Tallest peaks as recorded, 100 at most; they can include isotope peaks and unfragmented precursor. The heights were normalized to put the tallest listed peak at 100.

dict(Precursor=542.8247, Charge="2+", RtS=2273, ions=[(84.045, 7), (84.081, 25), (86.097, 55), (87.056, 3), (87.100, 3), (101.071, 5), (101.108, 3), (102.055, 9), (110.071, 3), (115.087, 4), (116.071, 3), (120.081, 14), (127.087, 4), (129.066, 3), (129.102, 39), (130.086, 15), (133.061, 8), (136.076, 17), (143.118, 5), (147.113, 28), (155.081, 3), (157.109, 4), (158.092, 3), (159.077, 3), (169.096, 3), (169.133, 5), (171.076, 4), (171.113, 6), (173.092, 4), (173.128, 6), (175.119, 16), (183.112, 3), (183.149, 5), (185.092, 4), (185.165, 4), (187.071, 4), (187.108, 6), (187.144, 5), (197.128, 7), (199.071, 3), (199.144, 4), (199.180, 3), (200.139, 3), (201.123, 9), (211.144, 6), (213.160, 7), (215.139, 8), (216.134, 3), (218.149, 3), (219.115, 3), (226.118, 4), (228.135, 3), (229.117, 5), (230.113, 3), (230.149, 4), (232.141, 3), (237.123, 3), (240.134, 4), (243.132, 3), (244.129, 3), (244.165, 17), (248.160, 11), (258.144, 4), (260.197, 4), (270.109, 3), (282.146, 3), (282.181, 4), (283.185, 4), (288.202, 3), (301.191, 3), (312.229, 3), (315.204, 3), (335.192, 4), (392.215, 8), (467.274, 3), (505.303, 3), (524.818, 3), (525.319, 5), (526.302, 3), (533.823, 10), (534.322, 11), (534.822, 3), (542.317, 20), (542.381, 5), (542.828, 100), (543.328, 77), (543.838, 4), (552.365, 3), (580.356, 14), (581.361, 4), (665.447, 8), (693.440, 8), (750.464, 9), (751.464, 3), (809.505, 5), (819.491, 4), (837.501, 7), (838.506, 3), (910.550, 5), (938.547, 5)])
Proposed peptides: {"RGPVGLIGSTK": "confident, 99%"}
Mods: none; Calculated mass: 1083.6400 Da; Error: -4.8 ppm; Explained intensity: 59%; Bonds covered: 6 of 10; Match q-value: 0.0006; Residues whose order the peaks leave open: R1-G5
Identified fragments: K-NH3 immonium 84.08, L/I immonium 86.10, L/I immonium 13C 87.10, K immonium 101.11, y1-H2O 129.10, y1-NH3 130.09, y1 147.11, y2-H2O 230.15, internal IGS-H2O 240.13, y2 248.16, internal IGS 258.14, y3 335.19, y4 392.22, b5 467.27, y5 505.30, parent-H2O++ 533.82, parent-NH3++ 534.32, parent-NH3++ 13C 534.82, parent++ 542.83, parent++ 13C 543.33, a6 552.37, b6 580.36, b6 13C 581.36, a7 665.45, b7 693.44, b8 750.46, b8 13C 751.46, a9 809.51, b9-H2O 819.49, b9 837.50, b9 13C 838.51, y10-H2O 910.55, b10 938.55

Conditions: Proteolytic enzyme: trypsin. Spectra were acquired by HCD fragmentation; the instrument was Q Exactive Plus.